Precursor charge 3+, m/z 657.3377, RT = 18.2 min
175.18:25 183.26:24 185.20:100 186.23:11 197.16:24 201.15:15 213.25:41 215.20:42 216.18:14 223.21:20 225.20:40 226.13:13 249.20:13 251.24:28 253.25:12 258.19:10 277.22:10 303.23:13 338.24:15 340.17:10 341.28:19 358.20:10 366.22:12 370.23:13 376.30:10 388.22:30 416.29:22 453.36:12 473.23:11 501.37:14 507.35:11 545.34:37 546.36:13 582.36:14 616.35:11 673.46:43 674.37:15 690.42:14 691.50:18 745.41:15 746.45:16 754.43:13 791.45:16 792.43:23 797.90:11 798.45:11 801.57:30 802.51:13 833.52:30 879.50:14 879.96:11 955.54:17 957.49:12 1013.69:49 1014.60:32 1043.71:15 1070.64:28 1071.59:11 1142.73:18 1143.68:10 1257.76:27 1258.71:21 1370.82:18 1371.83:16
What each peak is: 175.18 y1, 303.23 y2, 416.29 y3, 545.34 y4, 673.46 y5, 801.57 y6, 1013.69 y8, 507.35 y8^2+, 1142.73 y9, 1257.76 y10, 1370.82 y11, 754.43 y12^2+, 797.90 y13^2+, 879.50 y14^2+, 213.25 b2, 376.30 b3, 957.49 b8, 582.36 b5-H2O, 185.20 a2, 546.36 y4 iso1, 674.37 y5 iso1, 802.51 y6 iso1, 1014.60 y8 iso1, 1143.68 y9 iso1, 1258.71 y10 iso1, 1371.83 y11 iso1
Putative IDs:
- VLYSHLDEPDKQEIQR | confident, 99%
Mods: none | Formula: C86H136N24O29 | Bonds covered: 13 of 15 | Protein's organism: Apis mellifera | Precursor neutral mass: 1968.991 Da | Order not fixed by the main ion series: V1-L2, P9-D10

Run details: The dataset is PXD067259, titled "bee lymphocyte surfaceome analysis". The sample was sourced from Apis mellifera. Recorded for this sample: material: hemocytes; extract: cell-surface tryptic shaving peptides. The protein sample was treated with trypsin for digestion. Acquisition: HCD on Orbitrap Exploris 240. Fragment m/z values are accurate only to about 0.5.